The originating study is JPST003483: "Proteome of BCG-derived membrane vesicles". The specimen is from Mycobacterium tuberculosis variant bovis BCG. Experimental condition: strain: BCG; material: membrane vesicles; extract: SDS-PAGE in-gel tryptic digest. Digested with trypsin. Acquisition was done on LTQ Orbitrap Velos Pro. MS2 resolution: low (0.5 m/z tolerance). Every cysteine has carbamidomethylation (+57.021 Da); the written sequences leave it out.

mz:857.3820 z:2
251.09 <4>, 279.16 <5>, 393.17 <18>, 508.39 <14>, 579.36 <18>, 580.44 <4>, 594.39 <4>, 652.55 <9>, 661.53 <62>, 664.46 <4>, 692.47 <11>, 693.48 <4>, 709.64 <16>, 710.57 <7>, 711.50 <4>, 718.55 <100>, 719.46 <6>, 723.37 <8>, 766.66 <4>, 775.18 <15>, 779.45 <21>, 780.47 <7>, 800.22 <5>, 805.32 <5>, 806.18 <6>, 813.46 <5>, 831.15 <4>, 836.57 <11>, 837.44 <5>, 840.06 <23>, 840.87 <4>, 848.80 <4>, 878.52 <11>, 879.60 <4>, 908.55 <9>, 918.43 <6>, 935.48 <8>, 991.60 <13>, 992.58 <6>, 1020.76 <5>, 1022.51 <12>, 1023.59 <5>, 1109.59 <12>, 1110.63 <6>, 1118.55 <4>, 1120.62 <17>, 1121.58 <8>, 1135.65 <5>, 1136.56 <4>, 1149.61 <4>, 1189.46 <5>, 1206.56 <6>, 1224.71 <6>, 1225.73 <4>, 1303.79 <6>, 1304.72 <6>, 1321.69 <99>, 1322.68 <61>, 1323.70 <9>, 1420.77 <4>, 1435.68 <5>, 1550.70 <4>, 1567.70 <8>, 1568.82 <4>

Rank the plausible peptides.
DYNPDSNESLADFVK [99%]

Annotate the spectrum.
ion	m/z
y4	508.39
y5	579.36
y6	692.47
y7	779.45
y8	908.55
y10	1109.59
y11	1224.71
y12	1321.69
y12^2	661.53
y13	1435.68
y13^2	718.55
b2	279.16
b3	393.17
b8	935.48
b10	1135.65
b11	1206.56
b14	1567.70
y12-H2O^2	652.55
y13-H2O^2	709.64
b8-NH3	918.43
b10-NH3	1118.55
b11-NH3	1189.46
b14-NH3	1550.70
a2	251.09
a6	664.46
y9 or b9	1022.51
y5 isotope	580.44
y6 isotope	693.48
y7 isotope	780.47
y10 isotope	1110.63
b10 isotope	1136.56
y11 isotope	1225.73
y12 isotope	1322.68
b14 isotope	1568.82

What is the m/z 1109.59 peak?
The annotation at m/z 1109.59 is y10, which stands for the last 10 residues (SNESLADFVK), charge 1+.

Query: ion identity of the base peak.
The signal at m/z 718.55 corresponds to y13^2, namely the last 13 residues (NPDSNESLADFVK), charge 2+.